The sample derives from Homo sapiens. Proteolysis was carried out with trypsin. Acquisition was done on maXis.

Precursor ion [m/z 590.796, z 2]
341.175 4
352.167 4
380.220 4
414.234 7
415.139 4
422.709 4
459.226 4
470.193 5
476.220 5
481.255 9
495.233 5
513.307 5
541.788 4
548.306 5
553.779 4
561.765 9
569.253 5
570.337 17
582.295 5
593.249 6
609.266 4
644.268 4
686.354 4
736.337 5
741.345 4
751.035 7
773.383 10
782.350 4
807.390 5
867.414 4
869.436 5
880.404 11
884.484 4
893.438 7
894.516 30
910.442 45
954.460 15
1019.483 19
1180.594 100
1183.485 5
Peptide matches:
1) (cam)-NVHSGSTFFK [35%]
Neutral mass: 1179.577 Da
Explained peaks: b4+ 495.233, y6+ 686.354, y7+ 773.383, y8+ 910.442